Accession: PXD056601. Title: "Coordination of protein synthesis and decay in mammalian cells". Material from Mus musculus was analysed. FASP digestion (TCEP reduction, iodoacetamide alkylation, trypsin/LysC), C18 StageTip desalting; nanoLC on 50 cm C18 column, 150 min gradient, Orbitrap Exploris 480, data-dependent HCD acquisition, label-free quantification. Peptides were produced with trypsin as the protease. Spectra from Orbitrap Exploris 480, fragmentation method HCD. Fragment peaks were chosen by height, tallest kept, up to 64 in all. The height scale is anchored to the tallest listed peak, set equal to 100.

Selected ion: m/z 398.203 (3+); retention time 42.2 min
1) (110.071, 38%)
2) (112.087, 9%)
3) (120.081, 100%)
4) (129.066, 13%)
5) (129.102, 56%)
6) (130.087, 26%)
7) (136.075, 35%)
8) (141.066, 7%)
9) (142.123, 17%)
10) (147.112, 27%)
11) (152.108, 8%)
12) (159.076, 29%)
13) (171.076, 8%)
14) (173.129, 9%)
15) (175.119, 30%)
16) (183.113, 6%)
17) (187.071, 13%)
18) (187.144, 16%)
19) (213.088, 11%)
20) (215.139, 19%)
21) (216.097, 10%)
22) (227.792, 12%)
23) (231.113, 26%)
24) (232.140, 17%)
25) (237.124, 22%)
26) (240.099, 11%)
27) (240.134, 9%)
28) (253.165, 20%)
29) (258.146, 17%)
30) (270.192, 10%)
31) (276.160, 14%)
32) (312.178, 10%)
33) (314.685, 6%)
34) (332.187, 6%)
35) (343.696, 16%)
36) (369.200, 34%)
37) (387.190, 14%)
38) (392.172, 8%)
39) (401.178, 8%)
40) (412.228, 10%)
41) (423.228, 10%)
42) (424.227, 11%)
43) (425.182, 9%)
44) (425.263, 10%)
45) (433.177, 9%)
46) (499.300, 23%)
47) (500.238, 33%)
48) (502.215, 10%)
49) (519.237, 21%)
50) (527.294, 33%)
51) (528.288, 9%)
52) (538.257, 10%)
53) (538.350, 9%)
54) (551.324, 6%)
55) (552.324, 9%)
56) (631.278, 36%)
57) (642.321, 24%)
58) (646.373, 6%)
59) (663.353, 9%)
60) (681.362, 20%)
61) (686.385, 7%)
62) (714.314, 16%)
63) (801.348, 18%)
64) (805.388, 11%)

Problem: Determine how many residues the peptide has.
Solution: 9 residues.

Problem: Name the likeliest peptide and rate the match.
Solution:
1. LRQEFNEEK (prob. 0.99)

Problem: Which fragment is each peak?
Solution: y1 +K 147.112, y2 +E 276.160, y4 +NE 519.237, b2 +LR 270.192, b4 +QE 527.294, y1-18 129.102, y1-17 130.087, y2-18 258.146, y3-18 387.190, y4-17 502.215, b2-17 253.165, a4 499.300, immonium R-17 112.087, immonium F 120.081

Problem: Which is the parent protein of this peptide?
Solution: Protein zwilch homolog (Zwilch, Q8R060), residues 16 to 24.

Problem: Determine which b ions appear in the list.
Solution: b2 and b4.

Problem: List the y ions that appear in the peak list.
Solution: y1, y2 and y4.

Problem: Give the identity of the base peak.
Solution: Ion: immonium F. m/z: 120.081. Corresponds to the immonium ion of phenylalanine.